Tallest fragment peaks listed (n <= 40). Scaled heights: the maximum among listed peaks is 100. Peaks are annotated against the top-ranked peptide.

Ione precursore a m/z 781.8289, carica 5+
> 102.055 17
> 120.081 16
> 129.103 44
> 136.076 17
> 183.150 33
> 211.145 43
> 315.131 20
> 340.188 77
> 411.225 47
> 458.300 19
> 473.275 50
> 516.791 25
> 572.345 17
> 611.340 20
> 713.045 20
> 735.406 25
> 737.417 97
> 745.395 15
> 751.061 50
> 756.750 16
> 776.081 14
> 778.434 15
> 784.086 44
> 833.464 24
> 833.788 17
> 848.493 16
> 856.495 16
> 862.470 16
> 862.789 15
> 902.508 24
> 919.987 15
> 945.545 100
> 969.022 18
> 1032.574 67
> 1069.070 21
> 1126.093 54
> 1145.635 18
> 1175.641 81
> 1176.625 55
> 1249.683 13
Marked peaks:
y4	458.300
y5	572.345
y6	735.406
y7	848.493
y8	945.545
y8++	473.275
y9	1032.574
y9++	516.791
y14++	778.434
b17++	969.022
b19++	1069.070
b19+++	713.045
b20++	1126.093
b20+++	751.061
b21+++	784.086
y1-H2O	129.103
b2-NH3	211.145
b6-H2O	745.395
b10-H2O++	611.340
internal-AEN	315.131
internal-PLE	340.188
internal-PLEA	411.225
immonium E	102.055
immonium Y	136.076
Peptide call: VKYEDKISLYDAKGNLVAENVPLEAISPLYNPTIK
Match confidence: 90%
Could also be: none close
PTMs: none; Precursor mass error: +5.3 ppm; Matched intensity: 64%; Backbone bonds with an ion: 10 of 34; Species: Methanococcus maripaludis; Order not fixed by the main ion series: V1-V17, A18-E19, P22-I26, P32-K35

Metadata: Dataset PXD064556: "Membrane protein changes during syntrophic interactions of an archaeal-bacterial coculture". The study's record names Nitratidesulfovibrio vulgaris str. Hildenborough and Methanococcus maripaludis S2. Recorded for this sample: treatment: monoculture; material: whole cells; medium: CCMA medium, anaerobic, 37 °C; time: stationary phase. Enzyme used for proteolysis: trypsin. The measurements used Orbitrap Exploris 480 as the mass spectrometer and HCD for fragmentation.